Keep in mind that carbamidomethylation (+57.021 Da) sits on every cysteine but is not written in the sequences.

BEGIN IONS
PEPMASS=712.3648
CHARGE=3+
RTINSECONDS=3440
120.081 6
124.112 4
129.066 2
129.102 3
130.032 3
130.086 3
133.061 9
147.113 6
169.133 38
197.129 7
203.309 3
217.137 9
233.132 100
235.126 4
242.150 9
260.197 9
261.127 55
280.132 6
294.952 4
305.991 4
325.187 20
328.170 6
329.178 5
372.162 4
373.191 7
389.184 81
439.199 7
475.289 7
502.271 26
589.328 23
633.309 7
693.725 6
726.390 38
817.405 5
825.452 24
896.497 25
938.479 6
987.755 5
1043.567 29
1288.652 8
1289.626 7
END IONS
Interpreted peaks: 120.08 [immonium F]; 129.10 [y1-H2O]; 130.09 [y1-NH3]; 147.11 [y1]; 197.13 [b2-CH4SO]; 233.13 [a2]; 242.15 [int LQ]; 260.20 [y2]; 261.13 [b2]; 325.19 [b3-CH4SO]; 372.16 [b3-NH3]; 373.19 [int QLM]; 389.18 [b3]; 475.29 [y4]; 502.27 [b4]; 589.33 [y5]; 633.31 [b5]; 726.39 [y6]; 817.41 [y14++]; 825.45 [y7]; 896.50 [y8]; 1043.57 [y9]; 1288.65 [y11]
Ranked matches:
* M[Oxidation]LQLMTINMFAVHNSQLK (almost certain, 99%)
Molecular formula: C93H155N25O26S3 | Calculated mass: 2134.0737 Da | Error: -0.5 ppm | Matched intensity: 79% | Source protein: Telomerase-binding protein EST1A (SMG6, Q86US8) | Location: 939-956 | Protein's organism: Homo sapiens

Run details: Material from Homo sapiens was analysed. Protein digestion was performed with trypsin. Precursor fragmentation: HCD.